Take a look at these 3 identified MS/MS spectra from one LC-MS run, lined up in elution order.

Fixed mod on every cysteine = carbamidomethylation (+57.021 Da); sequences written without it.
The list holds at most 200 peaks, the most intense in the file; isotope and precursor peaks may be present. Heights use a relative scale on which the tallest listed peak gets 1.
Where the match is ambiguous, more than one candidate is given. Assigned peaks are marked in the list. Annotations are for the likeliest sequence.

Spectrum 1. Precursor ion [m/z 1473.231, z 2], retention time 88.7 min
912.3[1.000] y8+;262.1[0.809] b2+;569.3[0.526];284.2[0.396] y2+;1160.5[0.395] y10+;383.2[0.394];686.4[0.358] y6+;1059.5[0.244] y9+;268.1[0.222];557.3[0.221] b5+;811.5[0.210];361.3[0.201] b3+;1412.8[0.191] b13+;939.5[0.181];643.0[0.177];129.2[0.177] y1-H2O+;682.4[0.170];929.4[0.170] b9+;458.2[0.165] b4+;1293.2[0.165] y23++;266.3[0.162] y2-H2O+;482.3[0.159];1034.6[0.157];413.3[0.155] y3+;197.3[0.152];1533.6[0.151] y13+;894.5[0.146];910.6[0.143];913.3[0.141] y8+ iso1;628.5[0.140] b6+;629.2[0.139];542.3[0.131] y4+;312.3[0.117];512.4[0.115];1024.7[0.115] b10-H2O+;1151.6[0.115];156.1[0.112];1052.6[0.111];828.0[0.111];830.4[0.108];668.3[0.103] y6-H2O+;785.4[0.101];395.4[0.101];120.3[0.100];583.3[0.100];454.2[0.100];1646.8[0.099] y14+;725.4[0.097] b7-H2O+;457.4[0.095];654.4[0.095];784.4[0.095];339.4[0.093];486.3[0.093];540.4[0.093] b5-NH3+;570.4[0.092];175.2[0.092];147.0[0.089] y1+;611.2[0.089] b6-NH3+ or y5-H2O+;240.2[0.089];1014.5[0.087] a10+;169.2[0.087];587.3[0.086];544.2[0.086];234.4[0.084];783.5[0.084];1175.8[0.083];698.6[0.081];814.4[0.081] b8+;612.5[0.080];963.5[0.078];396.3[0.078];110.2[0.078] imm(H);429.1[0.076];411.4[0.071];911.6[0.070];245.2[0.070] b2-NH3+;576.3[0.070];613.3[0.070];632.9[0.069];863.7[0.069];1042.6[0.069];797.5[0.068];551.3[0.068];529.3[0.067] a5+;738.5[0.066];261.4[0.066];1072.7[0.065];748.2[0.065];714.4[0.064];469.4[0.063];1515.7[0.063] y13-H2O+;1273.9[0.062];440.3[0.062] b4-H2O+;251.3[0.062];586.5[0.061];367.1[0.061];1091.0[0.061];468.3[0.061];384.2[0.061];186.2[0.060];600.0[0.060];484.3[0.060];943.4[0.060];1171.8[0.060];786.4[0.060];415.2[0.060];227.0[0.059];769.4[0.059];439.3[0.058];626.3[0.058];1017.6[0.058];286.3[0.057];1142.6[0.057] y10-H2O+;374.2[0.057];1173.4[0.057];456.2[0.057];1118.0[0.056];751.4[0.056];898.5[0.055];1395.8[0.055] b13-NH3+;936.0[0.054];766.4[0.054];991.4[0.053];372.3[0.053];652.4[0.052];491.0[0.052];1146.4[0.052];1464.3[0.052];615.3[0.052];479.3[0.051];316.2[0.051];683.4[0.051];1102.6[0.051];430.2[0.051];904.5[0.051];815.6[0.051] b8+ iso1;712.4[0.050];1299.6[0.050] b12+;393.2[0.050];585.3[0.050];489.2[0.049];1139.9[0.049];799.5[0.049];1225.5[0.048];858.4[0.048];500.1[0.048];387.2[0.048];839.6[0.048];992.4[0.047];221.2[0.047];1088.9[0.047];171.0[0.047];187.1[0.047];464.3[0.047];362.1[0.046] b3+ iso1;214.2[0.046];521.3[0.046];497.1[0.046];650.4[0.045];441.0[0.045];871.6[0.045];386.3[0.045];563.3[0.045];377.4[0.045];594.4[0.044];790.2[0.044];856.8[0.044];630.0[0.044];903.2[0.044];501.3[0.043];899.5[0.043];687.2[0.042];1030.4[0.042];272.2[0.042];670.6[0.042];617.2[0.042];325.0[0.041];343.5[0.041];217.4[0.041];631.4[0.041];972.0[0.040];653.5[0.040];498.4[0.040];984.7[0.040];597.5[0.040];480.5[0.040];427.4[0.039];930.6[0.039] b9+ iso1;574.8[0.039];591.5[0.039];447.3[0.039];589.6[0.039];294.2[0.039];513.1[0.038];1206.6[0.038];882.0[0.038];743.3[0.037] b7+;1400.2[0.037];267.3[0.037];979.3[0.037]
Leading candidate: FNVPVADADLEKLPYITFPEGSEEHK
Confidence in the match: confident, 99%
Matched intensity: 37%
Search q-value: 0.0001

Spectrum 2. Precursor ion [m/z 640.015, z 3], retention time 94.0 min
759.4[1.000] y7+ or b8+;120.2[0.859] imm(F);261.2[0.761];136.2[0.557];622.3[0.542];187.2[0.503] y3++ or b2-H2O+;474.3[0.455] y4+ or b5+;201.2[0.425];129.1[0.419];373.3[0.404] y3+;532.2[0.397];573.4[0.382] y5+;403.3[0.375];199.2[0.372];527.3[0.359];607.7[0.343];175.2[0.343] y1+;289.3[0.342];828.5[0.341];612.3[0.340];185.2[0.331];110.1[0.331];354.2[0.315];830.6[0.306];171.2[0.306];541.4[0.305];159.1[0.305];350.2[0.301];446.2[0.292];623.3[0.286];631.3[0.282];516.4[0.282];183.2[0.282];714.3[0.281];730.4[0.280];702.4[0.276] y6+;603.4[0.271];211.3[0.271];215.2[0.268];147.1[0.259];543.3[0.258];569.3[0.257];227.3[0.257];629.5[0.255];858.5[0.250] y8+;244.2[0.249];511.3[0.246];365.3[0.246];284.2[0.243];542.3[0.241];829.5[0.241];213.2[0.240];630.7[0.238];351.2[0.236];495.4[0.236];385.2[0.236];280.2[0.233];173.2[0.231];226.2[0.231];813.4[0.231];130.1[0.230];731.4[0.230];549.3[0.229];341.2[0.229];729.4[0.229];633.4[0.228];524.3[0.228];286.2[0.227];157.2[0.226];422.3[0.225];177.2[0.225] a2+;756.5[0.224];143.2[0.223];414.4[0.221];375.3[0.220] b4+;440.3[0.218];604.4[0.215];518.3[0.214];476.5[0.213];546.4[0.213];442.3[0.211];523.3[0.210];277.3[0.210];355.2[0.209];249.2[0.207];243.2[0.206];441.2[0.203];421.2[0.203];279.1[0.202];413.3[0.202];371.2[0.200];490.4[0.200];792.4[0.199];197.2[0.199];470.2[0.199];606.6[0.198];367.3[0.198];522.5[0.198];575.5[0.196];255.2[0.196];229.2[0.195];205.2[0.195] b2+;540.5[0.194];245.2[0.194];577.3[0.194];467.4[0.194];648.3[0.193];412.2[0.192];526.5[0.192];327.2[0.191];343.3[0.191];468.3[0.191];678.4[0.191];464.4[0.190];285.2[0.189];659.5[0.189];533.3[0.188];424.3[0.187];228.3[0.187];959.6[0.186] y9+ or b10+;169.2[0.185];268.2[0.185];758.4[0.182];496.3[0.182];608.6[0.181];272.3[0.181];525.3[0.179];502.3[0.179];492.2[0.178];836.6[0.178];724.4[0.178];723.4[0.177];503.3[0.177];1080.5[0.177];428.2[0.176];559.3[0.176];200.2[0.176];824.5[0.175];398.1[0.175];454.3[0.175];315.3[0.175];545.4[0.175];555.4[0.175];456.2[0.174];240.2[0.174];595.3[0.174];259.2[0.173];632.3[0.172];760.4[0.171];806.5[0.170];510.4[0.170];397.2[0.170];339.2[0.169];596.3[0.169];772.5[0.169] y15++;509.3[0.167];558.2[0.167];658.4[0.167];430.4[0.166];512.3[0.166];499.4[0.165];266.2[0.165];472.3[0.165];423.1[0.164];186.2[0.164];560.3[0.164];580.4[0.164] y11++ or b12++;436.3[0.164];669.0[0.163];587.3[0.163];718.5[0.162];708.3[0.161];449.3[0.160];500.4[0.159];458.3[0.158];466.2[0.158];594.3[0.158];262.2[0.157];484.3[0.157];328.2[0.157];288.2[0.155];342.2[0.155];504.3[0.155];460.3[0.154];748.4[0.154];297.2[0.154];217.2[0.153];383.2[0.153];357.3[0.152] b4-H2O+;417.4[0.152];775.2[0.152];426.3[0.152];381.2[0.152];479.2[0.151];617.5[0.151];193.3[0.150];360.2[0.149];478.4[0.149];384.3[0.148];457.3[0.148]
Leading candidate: GFIGVDGISLTVGEVTPTR
Confidence in the match: fairly confident, 90%
Matched intensity: 13%
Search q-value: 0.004

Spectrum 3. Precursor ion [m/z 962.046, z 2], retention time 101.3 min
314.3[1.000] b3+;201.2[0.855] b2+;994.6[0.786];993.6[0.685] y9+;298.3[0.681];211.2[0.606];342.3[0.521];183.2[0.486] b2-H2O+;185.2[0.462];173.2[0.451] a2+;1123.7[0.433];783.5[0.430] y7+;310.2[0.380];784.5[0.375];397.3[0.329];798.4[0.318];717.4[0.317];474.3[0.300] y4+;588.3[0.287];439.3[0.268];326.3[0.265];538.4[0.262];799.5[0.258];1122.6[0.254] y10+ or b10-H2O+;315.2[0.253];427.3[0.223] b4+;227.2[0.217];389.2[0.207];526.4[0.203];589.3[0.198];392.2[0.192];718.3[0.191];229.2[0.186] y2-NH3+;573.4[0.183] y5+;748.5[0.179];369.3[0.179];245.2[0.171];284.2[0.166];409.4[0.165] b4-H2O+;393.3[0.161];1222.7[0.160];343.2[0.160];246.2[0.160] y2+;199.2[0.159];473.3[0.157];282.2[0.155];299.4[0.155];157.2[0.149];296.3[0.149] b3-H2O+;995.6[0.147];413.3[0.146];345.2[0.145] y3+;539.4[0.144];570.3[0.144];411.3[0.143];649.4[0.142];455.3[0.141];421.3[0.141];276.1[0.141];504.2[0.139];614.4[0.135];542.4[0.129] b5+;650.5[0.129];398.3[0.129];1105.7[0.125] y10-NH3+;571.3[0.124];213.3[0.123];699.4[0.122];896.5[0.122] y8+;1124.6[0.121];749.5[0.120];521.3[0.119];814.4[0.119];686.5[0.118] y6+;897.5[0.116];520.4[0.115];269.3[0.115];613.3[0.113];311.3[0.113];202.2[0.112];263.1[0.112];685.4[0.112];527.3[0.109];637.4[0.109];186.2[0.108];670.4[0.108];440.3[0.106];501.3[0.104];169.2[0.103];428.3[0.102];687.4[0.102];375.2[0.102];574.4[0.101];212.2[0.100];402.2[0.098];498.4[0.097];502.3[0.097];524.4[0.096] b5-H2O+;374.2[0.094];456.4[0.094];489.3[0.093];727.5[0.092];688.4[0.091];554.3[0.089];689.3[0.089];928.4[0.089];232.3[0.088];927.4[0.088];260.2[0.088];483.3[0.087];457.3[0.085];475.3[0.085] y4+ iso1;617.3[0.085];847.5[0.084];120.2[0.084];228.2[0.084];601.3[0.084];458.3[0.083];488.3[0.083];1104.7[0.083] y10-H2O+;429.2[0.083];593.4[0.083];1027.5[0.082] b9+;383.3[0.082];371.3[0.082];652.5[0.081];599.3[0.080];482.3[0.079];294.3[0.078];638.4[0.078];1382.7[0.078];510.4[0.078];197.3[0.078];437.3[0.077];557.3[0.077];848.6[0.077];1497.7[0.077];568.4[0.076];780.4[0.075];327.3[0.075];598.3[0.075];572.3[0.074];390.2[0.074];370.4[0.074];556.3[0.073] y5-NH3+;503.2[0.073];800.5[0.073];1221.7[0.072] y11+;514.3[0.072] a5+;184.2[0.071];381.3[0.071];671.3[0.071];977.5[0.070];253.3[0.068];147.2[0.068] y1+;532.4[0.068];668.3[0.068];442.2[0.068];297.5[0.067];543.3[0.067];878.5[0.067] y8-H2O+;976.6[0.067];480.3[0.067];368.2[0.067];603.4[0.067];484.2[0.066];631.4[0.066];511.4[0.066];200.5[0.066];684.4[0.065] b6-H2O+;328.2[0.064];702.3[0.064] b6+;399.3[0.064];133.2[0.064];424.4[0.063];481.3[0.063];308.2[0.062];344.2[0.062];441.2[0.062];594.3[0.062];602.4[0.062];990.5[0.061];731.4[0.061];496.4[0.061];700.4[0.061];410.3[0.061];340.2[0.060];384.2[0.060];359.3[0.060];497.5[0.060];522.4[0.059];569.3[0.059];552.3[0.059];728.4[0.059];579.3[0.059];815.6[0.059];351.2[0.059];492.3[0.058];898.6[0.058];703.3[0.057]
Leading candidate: SILLDCVEPLPLVEVVK
Confidence in the match: confident, 99%
Matched intensity: 24%
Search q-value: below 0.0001

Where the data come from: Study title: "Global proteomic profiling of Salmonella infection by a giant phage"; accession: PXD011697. Sample organism: Salmonella phage SPN3US. Recorded for this sample: material: cells; medium: M9CA medium with glucose. Proteins were digested with trypsin. Spectra from Orbitrap Fusion Lumos. MS2 resolution: low (0.5 m/z tolerance).